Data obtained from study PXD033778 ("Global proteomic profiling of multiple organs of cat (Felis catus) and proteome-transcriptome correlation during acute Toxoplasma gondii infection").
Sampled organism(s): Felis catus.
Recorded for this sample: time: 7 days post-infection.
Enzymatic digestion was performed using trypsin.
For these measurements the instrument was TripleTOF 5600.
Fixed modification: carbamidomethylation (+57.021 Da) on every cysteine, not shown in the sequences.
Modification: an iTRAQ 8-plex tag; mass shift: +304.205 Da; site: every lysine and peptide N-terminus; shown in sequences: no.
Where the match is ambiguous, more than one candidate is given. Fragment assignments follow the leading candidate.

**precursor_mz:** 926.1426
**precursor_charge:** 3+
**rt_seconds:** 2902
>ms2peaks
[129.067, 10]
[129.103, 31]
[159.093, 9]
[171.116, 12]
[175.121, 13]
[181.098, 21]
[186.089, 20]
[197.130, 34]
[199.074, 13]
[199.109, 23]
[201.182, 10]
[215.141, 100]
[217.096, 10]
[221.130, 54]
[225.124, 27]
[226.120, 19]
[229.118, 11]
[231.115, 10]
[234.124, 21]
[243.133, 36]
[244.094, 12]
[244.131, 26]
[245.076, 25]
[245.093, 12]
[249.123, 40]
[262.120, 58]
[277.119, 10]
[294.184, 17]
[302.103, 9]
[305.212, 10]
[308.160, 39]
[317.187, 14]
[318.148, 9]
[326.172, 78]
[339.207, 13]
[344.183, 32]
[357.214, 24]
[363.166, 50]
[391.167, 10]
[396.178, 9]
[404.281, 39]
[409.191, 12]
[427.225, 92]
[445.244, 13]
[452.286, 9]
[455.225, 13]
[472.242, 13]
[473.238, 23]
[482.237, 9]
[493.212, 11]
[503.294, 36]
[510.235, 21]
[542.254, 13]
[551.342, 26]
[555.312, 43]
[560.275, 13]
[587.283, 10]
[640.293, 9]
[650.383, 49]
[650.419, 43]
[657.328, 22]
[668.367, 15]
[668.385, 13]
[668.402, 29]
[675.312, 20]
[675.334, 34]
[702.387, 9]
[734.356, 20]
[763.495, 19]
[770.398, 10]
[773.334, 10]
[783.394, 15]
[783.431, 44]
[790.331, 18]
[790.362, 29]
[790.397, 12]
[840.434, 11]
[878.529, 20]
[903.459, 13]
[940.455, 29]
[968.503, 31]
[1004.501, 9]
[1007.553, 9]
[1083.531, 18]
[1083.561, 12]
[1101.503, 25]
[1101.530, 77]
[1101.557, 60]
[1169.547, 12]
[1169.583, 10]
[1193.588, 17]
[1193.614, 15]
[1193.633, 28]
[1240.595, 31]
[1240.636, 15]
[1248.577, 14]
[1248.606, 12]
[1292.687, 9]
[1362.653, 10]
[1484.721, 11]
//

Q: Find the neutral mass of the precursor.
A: The m/z less the proton mass (1.00728), all multiplied by 3, is 2775.406 Da.

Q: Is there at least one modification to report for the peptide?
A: No, there is none to report.

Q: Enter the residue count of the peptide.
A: 22 residues long.

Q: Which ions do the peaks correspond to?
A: 175.12 = y(1), 503.29 = y(4), 940.46 = y(8), 1169.58 = y(10), 1240.60 = y(11), 1484.72 = y(13), 404.28 = b(1), 551.34 = b(2), 650.42 = b(3), 763.50 = b(4), 878.53 = b(5), 1007.55 = b(6), 1193.63 = b(8), 1292.69 = b(9), 734.36 = y(13)-NH3^2+, 783.39 = y(14)-H2O^2+, 305.21 = tag ion

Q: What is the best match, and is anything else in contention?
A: VFVLDEADVMIATQGHQDQSIR
Match probability: 99%

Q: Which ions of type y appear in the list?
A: y1, y4, y8, y10, y11 and y13.

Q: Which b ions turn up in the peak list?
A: b1, b2, b3, b4, b5, b6, b8 and b9.

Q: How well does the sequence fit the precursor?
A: Referenced to the computed m/z of 926.1462, the error is -3.9 ppm.

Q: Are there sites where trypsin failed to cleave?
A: None.